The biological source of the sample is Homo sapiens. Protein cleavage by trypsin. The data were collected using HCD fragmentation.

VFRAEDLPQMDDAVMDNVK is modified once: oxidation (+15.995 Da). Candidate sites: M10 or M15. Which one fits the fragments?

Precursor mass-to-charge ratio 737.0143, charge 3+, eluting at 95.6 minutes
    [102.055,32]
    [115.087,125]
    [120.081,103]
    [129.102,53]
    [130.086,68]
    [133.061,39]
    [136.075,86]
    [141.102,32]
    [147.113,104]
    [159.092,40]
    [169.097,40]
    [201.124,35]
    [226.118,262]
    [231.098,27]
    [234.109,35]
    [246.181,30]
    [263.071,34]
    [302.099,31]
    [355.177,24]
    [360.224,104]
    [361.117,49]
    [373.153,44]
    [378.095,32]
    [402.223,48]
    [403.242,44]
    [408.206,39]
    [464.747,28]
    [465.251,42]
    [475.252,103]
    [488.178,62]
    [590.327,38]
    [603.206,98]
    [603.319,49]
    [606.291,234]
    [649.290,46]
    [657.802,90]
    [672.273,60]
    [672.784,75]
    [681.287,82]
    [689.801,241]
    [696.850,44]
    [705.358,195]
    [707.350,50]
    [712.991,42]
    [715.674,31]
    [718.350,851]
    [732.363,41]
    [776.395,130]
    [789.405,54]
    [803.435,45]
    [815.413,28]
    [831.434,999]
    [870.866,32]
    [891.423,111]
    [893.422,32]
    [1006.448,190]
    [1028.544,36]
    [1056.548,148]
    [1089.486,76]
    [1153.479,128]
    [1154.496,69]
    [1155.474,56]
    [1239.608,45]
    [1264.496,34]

The ion evidence from y5 at 606.291, y6 at 705.358 and y9 at 1006.448 matches a modified M10 and not a modification on M15. VFRAEDLPQM[Oxidation]DDAVMDNVK, with M10 as the site.

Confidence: 99%
Assigned peaks: 102.055 (imm(E)) | 120.081 (imm(F)) | 129.102 (y1-H2O) | 130.086 (y1-NH3) | 147.113 (y1) | 226.118 (internal PQ) | 246.181 (y2) | 263.071 (internal M[Oxidation]D) | 302.099 (internal DDA) | 360.224 (y3) | 361.117 (internal MDN) | 373.153 (internal PQM[Oxidation]) | 378.095 (internal M[Oxidation]DD) | 403.242 (b3) | 464.747 (b8^2+) | 475.252 (y4) | 488.178 (internal PQM[Oxidation]D) | 603.206 (internal PQM[Oxidation]DD) | 603.319 (b5) | 606.291 (y5) | 657.802 (y12-CH4SO^2+) | 681.287 (y12-NH3^2+) | 689.801 (y12^2+) | 705.358 (y6) | 715.674 (precursor-CH4SO^3+) | 718.350 (b6) | 776.395 (y7) | 803.435 (a7) | 831.434 (b7) | 891.423 (y8) | 1006.448 (y9) | 1028.544 (a9) | 1056.548 (b9) | 1089.486 (y10-CH4SO) | 1153.479 (y10)